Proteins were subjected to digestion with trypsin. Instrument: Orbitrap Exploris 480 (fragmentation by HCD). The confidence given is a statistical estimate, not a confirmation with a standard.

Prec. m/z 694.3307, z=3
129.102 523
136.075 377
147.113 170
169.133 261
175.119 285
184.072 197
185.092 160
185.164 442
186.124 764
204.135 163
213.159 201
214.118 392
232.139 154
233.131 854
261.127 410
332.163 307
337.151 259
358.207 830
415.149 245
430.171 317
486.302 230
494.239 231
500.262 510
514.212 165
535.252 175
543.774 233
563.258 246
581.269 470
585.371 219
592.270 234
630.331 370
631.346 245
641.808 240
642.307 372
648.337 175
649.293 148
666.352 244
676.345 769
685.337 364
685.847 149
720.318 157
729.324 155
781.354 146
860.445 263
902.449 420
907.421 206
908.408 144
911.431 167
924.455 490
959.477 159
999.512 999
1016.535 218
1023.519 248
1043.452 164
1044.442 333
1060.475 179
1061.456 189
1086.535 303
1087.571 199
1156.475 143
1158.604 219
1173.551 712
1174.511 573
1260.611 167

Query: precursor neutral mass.
2079.970 Da, where the mass equals 3 times (m/z − 1.00728).

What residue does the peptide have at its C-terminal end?
That is lysine (K).

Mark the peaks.
147.113 y1
204.135 y2
358.207 y4
486.302 y5
585.371 y6
902.449 y9
999.512 y10
500.262 y10++
1086.535 y11
543.774 y11++
1260.611 y13
261.127 b2
332.163 b3
649.293 b6
720.318 b7
908.408 b9
129.102 y1-H2O
186.124 y2-H2O
535.252 y11-NH3++
233.131 a2
415.149 int PSDD
514.212 int PSDDV
642.307 int PSDDVK

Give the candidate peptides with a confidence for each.
  M[Oxidation]LAETSATSSSPSDDVKPGGK (prob. 99%)

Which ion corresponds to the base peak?
The ion y10 gives the peak at m/z 999.512; it corresponds to the last 10 residues (PSDDVKPGGK), charge 1+.

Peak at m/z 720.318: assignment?
That peak, m/z 720.318, is b7: the first 7 residues (MLAETSA), charge 1+.

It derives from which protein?
Dihydroorotate dehydrogenase (quinone), mitochondrial (PYRD, P32746), residues 214 to 234 (shared; other genes: 2).